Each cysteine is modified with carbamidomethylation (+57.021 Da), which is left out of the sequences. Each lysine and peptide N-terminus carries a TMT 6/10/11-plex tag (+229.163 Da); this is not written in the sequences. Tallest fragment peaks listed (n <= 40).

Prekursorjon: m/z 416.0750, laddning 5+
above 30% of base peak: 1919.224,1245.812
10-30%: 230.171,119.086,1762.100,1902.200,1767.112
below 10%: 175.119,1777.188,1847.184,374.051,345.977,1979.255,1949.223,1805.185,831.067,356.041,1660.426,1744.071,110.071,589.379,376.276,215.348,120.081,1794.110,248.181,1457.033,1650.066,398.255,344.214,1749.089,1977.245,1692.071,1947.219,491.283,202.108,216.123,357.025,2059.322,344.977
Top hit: NFEKLKKPR, 90%
PTMs: only the fixed ones | Backbone bonds with an ion: 5 of 8 | Taxon: Homo sapiens | Measured neutral mass: 2075.339 Da | Order taken from the database: K4-K7
What each peak is: 230.171 (whole tag), 175.119 (y1), 1777.188 (a7), 1805.185 (b7), 120.081 (imm. F), 1457.033 (y6), 344.214 (b1), 491.283 (b2)

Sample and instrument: Source species: Homo sapiens. Sample details: strain: iPSC line with NKX2-1 GFP and SFTPC tdTomato reporters; material: iPSC-derived alveolar epithelial type 2 cells; genotype: doxycycline-inducible KRAS G12D in AAVS1; extract: phosphopeptide enrichment; tmt mix: doxycycline vs vehicle. Enzyme: trypsin. Run on Q Exactive HF-X. Charge deconvolution was applied to those fragments whose charge was readable.